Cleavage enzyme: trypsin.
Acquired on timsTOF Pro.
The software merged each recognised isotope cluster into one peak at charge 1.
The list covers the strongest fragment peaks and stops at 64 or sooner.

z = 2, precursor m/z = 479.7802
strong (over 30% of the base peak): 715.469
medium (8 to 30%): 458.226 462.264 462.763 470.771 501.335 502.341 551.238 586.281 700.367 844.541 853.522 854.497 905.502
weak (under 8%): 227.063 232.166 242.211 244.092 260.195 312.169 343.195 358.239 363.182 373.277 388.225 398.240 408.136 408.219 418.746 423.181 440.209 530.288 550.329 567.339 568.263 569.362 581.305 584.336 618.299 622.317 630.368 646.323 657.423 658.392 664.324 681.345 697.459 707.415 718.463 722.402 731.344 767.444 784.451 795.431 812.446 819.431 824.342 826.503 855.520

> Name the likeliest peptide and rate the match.
DQK(hib)QLLK
Estimated probability: 90%

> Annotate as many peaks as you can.
227.063 -> b(2)-NH3, 244.092 -> b(2), 260.195 -> y(2), 343.195 -> int. QK(hib), 358.239 -> y(5)²⁺, 373.277 -> y(3), 440.209 -> b(3)-H2O, 458.226 -> b(3), 470.771 -> prec-H2O²⁺, 501.335 -> y(4), 568.263 -> b(4)-H2O, 569.362 -> int. K(hib)QLL, 584.336 -> int. QK(hib)QL, 586.281 -> b(4), 681.345 -> b(5)-H2O, 715.469 -> y(5), 784.451 -> a(6), 795.431 -> b(6)-NH3, 812.446 -> b(6), 826.503 -> y(6)-NH3

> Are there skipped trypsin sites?
No missed sites.

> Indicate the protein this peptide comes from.
Clustered mitochondria protein homolog (Cluh, Q5SW19), residues 740 to 746.

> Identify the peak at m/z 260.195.
The peak at m/z 260.195 is assigned to y(2), which represents the last 2 residues (LK), charge 1+.

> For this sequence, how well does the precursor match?
Theoretical m/z = 479.7820, thus error = -3.8 ppm.